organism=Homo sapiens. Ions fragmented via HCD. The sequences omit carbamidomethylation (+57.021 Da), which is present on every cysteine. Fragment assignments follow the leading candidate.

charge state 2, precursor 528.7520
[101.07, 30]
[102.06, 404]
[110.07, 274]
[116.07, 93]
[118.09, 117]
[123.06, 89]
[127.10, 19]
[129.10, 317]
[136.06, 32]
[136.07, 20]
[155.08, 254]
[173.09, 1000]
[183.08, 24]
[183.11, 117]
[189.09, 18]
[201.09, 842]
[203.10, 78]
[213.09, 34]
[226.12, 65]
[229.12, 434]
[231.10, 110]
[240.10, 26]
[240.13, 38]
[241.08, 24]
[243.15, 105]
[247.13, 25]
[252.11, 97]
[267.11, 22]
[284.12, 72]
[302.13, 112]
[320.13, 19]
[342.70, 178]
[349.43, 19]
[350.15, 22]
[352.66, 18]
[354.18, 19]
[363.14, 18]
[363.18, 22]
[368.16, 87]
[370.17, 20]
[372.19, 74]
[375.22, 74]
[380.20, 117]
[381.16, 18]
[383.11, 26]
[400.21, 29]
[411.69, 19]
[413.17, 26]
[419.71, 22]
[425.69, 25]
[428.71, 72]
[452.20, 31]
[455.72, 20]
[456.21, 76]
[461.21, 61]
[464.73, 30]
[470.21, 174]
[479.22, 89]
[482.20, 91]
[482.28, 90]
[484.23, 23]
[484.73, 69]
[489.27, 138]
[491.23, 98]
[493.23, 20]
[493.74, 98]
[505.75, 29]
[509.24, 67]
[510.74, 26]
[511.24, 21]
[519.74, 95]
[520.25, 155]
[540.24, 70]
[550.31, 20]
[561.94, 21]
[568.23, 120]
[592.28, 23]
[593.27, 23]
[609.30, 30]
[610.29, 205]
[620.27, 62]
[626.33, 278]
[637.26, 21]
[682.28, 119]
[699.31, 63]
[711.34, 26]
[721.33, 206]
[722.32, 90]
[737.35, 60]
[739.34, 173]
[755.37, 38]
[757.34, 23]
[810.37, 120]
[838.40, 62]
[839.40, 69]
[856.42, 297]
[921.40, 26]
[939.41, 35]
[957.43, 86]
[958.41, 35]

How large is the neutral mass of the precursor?
1055.489 Da = 2 × (m/z − 1.00728).

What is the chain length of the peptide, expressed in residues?
Number of residues: 9.

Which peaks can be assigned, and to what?
118.09 is y1, 247.13 is y2, 375.22 is y3, 489.27 is y4, 626.33 is y5, 755.37 is y6, 856.42 is y7, 428.71 is y7 2+, 493.23 is y8 2+, 201.09 is b2, 302.13 is b3, 568.23 is b5, 682.28 is b6, 810.37 is b7, 939.41 is b8, 470.21 is b8 2+, 229.12 is y2-H2O, 609.30 is y5-NH3, 737.35 is y6-H2O, 838.40 is y7-H2O, 839.40 is y7-NH3, 419.71 is y7-H2O 2+, 484.23 is y8-H2O 2+, 183.08 is b2-H2O, 284.12 is b3-H2O, 413.17 is b4-H2O, 921.40 is b8-H2O, 461.21 is b8-H2O 2+, 173.09 is a2, 540.24 is a5, 519.74 is parent-H2O 2+, 203.10 is int. ET-CO, 213.09 is int. ET-H2O, 231.10 is int. ET, 243.15 is int. NK, 252.11 is int. HN, 267.11 is int. EH, 350.15 is int. TEH-H2O, 354.18 is int. NKE-H2O, 368.16 is int. TEH, 372.19 is int. NKE, 380.20 is int. HNK, 482.20 is int. TEHN, 509.24 is int. EHNK, 102.06 is Imm-E, 110.07 is Imm-H

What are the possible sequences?
AETEHNKEV 99%

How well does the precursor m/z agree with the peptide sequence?
Against the calculated m/z of 528.7515, the error is +1.0 ppm.

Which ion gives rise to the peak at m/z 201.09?
Ion b2 is the peak at m/z 201.09: the first 2 residues (AE), charge 1+.

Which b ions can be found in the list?
b2, b3, b5, b6, b7 and b8.